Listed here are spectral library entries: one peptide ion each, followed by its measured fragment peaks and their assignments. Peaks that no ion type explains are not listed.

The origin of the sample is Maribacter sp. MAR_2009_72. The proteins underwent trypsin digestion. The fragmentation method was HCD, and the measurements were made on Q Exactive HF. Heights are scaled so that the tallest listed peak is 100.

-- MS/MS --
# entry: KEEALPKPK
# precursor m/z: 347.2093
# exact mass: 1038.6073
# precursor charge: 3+
(74.060, 16) "y1++"
(84.045, 13) "imm(E-H2O)"
(84.081, 64) "imm(K-NH3)"
(86.097, 100) "imm(L/I)"
(129.102, 41) "y1-H2O"
(130.086, 12) "y1-NH3"
(147.112, 37) "y1"
(226.154, 27) "y2-H2O"
(235.160, 15) "y4++"
(244.165, 41) "y2"
(441.199, 14) "b4-NH3"
(456.259, 7) "y8++"
(458.222, 16) "b4"
(469.311, 27) "y4"
Estimated confidence: confident

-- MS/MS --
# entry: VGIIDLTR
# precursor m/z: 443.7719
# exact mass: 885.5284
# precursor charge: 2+
(72.081, 53) "imm(V)"
(74.060, 6) "imm(T)"
(86.097, 100) "imm(L/I)"
(129.102, 10) "a2"
(157.096, 9) "b2"
(175.119, 3) "y1"
(187.144, 26) "internal LT-CO"
(215.139, 3) "internal LT"
(270.181, 10) "b3"
(276.168, 3) "y2"
(355.270, 2) "a4"
(383.272, 3) "b4"
(389.252, 15) "y3"
(504.279, 28) "y4"
(617.360, 37) "y5"
(730.446, 5) "y6"
(787.461, 13) "y7"
Estimated confidence: confident